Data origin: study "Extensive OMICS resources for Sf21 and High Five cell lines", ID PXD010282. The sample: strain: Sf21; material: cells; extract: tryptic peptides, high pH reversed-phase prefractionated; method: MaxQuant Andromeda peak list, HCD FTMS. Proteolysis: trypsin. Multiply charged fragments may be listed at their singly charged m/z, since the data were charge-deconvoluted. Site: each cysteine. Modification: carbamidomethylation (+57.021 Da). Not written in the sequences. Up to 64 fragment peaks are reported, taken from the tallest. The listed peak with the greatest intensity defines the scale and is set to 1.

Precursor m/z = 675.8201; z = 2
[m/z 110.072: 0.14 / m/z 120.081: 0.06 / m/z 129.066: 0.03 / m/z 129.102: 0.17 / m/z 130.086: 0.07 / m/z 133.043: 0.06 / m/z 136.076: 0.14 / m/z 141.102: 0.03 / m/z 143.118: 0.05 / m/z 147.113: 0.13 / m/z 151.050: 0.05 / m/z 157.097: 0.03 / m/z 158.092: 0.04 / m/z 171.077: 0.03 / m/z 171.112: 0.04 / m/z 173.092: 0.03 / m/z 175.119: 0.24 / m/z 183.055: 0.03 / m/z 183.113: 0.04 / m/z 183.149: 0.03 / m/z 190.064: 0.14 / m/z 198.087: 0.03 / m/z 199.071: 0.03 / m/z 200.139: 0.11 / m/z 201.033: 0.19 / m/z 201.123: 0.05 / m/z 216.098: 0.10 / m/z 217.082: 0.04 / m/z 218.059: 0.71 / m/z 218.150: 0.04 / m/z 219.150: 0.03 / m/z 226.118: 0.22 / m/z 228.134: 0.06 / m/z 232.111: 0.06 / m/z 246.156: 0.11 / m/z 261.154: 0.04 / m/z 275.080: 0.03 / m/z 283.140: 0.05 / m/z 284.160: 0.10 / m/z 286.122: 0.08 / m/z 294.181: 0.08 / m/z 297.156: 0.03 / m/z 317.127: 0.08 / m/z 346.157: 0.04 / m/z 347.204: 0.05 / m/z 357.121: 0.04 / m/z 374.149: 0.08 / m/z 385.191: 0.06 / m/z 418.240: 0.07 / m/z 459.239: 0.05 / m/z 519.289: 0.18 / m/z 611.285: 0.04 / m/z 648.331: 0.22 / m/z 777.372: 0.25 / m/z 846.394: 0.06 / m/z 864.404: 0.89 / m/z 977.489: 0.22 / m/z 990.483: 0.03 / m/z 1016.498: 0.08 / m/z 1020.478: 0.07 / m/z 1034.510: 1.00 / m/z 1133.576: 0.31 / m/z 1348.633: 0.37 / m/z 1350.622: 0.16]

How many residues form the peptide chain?
13 residues in total.

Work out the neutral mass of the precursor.
The calculation (m/z − 1.00728) × 2 returns 1349.626 Da.

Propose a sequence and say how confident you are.
GCVGLSEETATAR 99%

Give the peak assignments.
int VG-CO: 129.102
C(cam) immonium: 133.043
int GL-CO: 143.118
int VG: 157.097
y1-NH3+: 158.092
int GL: 171.112
int TA: 173.092
y1+: 175.119
int LS-H2O: 183.113
a2+: 190.064
int SE-H2O: 199.071
int LS: 201.123
int SE: 217.082
b2+: 218.059
y2+: 246.156
b3+: 317.127
a4+: 346.157
y3+: 347.204
b4+: 374.149
y4+: 418.240
y5+: 519.289
y6+: 648.331
y7+: 777.372
y8-H2O+: 846.394
y8+: 864.404
y9+: 977.489
y10-H2O+: 1016.498
y10+: 1034.510
y11+: 1133.576
precursor+: 1350.622

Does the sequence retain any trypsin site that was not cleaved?
No, none.

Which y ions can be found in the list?
y1, y2, y3, y4, y5, y6, y7, y8, y9, y10 and y11.

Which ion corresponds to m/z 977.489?
That's y9+ at m/z 977.489, in other words the last 9 residues (LSEETATAR), charge 1+.

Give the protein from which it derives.
thioredoxin-disulfide reductase (NADPH) (SFRICE_000994, A0A2H1VTD3, Spodoptera frugiperda), residues 432 to 444; it is shared, with other genes numbering 1.